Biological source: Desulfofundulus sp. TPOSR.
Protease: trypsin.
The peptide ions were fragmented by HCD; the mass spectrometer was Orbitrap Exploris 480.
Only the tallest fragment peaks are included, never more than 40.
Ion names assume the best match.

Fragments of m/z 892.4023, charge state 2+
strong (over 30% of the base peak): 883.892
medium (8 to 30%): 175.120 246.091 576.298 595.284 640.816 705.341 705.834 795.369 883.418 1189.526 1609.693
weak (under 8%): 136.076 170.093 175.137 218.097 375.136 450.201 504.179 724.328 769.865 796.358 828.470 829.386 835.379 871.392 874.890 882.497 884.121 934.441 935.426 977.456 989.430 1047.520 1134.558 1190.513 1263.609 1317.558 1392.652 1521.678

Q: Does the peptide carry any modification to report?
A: No, there is none to report.

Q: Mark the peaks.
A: 175.12 [y(1)] | 595.28 [y(4)] | 724.33 [y(5)] | 795.37 [y(6)] | 576.30 [y(9)(2+)] | 640.82 [y(10)(2+)] | 705.34 [y(11)(2+)] | 769.87 [y(12)(2+)] | 835.38 [y(13)(2+)] | 246.09 [b(2)] | 375.14 [b(3)] | 504.18 [b(4)] | 989.43 [b(8)] | 1189.53 [b(10)] | 1317.56 [b(11)] | 1609.69 [b(13)] | 450.20 [y(3)-17] | 934.44 [y(7)-17] | 1047.52 [y(8)-17] | 1134.56 [y(9)-17] | 1263.61 [y(10)-17] | 1392.65 [y(11)-17] | 1521.68 [y(12)-17] | 218.10 [a(2)] | 883.89 [precursor-17(2+)] | 136.08 [imm. Y]

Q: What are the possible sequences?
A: NMEEESLRAEQYER
Est. probability: 0.99
Runners-up: none close

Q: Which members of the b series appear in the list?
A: b2, b3, b4, b8, b10, b11 and b13.